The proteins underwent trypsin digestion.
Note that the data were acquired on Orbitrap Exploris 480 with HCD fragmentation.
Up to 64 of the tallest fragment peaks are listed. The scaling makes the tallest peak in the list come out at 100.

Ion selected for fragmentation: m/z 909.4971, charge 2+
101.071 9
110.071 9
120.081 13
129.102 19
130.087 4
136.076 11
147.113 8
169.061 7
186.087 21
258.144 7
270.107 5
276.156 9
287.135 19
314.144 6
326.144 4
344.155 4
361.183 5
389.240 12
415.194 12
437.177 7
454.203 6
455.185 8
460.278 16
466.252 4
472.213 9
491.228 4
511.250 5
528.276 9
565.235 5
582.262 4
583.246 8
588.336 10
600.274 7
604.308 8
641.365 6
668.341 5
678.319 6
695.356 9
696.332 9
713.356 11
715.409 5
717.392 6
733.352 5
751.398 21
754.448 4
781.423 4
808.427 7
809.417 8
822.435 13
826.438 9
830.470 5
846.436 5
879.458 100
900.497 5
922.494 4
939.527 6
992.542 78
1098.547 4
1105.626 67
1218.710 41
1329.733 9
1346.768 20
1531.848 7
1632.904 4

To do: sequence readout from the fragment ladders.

Precursor m/z 909.4971, charge 2+, neutral mass 1816.980 Da.

Reading from the C-terminal end, the y series starts at water plus a proton (19.018):
y1 147.113: +128.095 = K
y2 276.156: +129.043 = E
y3 389.240: +113.084 = L/I
y4 460.278: +71.038 = A
y5 588.336: +128.058 = Q
y6 751.398: +163.062 = Y
y7 822.435: +71.037 = A
y8 879.458: +57.023 = G
y9 992.542: +113.084 = L/I
y10 1105.626: +113.084 = L/I
y11 1218.710: +113.084 = L/I
y12 1346.768: +128.058 = Q
y14 1531.848: +185.080 = a mass that would fit A + N, or G + Q
y15 1632.904: +101.056 = T
End of the y ladder to MH+: 185.08 = a mass that would fit A + N, or G + Q

b ladder (N-terminus first), start = proton (1.007):
b2 186.087: +185.080 = a mass that would fit A + N, or G + Q
b3 287.135: +101.048 = T
b4 344.155: +57.020 = G
b5 472.213: +128.058 = Q
b6 600.274: +128.061 = Q
b7 713.356: +113.082 = L/I
b8 826.438: +113.082 = L/I
b9 939.527: +113.089 = L/I

Together the steps give {185.080}TGQQLLLGAYQALEK, with each open stretch written as its mass. L stands for leucine or isoleucine, which have the same mass.

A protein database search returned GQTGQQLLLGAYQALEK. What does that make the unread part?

GQ weighs 185.080, for the gap of 185.080.
Peptide mass: 1816.968 Da (calculated).

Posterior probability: 99%
Labelled peaks:
Q immonium 101.071
y1-H2O 129.102
y1-NH3 130.087
Y immonium 136.076
y1 147.113
b2-NH3 169.061
b2 186.087
y2-H2O 258.144
b3-NH3 270.107
y2 276.156
b3 287.135
internal GQQ 314.144
b4-H2O 326.144
b4 344.155
y3 389.240
internal QTGQ 415.194
b5-H2O 454.203
b5-NH3 455.185
y4 460.278
b5 472.213
b6-H2O 582.262
b6-NH3 583.246
y5 588.336
b6 600.274
b7-NH3 696.332
b7 713.356
y6 751.398
b8-H2O 808.427
b8-NH3 809.417
y7 822.435
b8 826.438
y8 879.458
b9-NH3 922.494
b9 939.527
y9 992.542
y10 1105.626
y11 1218.710
y12-NH3 1329.733
y12 1346.768
y14 1531.848
y15 1632.904